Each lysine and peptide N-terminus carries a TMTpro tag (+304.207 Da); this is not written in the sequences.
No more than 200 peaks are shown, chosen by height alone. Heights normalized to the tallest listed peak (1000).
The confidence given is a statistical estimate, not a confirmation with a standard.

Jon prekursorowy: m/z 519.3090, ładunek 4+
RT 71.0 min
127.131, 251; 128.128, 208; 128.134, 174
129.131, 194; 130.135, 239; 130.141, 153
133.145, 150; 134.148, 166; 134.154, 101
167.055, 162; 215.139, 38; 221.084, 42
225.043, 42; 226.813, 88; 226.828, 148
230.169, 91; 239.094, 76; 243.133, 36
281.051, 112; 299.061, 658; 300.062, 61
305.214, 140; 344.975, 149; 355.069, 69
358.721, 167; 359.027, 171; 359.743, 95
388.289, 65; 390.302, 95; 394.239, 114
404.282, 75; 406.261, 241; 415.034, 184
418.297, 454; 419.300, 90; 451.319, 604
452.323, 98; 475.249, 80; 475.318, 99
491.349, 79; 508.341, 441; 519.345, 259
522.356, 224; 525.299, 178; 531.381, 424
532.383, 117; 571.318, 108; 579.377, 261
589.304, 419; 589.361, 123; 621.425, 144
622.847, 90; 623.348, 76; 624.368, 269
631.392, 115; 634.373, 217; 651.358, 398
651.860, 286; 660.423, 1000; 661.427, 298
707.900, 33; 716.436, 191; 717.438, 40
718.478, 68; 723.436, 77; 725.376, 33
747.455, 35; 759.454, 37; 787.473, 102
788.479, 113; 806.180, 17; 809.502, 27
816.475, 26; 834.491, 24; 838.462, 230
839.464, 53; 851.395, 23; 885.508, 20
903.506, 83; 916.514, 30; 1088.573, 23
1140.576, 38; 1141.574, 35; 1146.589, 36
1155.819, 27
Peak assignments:
y1 +K	451.319
y2 +Q	579.377
y3 +H	716.436
y3++	358.721
y4 +A	787.473
y4++	394.239
y5 +E	916.514
y9++	622.847
y10++ +G	651.358
y11++ +I	707.900
b1 +L	418.297
b2 +L	531.381
b3 +E	660.423
a1	390.302
intact tag	305.214
reporter ion	127.131
reporter ion	128.128
reporter ion	128.134
reporter ion	129.131
reporter ion	130.135
reporter ion	130.141
reporter ion	133.145
reporter ion	134.148
reporter ion	134.154
b1 isotope	419.300
y1 isotope	452.323
b2 isotope	532.383
y9++ isotope	623.348
y10++ isotope	651.860
b3 isotope	661.427
y3 isotope	717.438
Sequence: LLEIGGGTLEAHQK
Assignment confidence: moderate, 65%
Alternative assignments: LLEIGGGTIEAHQK (very low, 35%)
Mass alone cannot separate the I and L versions.
Neutral mass: 2073.207 Da
Probably mixed in: GYVVDPLGK [z=3] - y2 508.341, b2 525.299, y3 621.425, b3 624.368, y4 718.478, b4 723.436, b5 838.462

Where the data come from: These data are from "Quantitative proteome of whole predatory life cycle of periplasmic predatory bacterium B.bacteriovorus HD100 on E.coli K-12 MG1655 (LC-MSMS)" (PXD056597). Species sampled: Bdellovibrio bacteriovorus HD100. Experimental condition: strain: HD100 and K-12 MG1655; material: cell pellet; genotype: wild type; medium: Ca/HEPES buffer. Digested with trypsin. Instrument = Orbitrap Fusion Lumos.